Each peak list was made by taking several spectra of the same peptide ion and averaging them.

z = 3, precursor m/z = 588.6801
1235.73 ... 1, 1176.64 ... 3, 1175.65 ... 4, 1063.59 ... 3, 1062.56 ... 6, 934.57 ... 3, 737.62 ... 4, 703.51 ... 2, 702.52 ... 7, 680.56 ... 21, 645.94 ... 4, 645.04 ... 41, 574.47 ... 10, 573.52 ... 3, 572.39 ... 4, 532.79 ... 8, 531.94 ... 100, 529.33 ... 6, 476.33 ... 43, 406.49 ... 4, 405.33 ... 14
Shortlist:
- [iTRAQ4plex]-IRDLYEQLIANK[iTRAQ4plex]: 0.99
PTMs: an iTRAQ 4-plex tag on the N-terminus and an iTRAQ 4-plex tag on K12 | Theoretical neutral mass: 1763.0185 Da | Share of listed intensity explained: 91% | Protein's organism: Arabidopsis thaliana | Order not fixed by the main ion series: I1-D3, L4-E6
Ions assigned:
1235.73 ... 1 (y9), 1176.64 ... 3 (b8 isotope), 1175.65 ... 4 (b8), 1063.59 ... 3 (b7 isotope), 1062.56 ... 6 (b7), 934.57 ... 3 (b6), 737.62 ... 4 (b11++), 703.51 ... 2 (y5 isotope), 702.52 ... 7 (y5), 680.56 ... 21 (b10++), 645.94 ... 4 (?), 645.04 ... 41 (b9++), 574.47 ... 10 (?), 573.52 ... 3 (?), 572.39 ... 4 (y4-NH3), 532.79 ... 8 (?), 531.94 ... 100 (b7++), 529.33 ... 6 (b3), 476.33 ... 43 (y3), 406.49 ... 4 (y2 isotope), 405.33 ... 14 (y2)

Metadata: The specimen is from Arabidopsis thaliana. Precursor fragmentation: CID. Fragment tolerance: 0.5 m/z.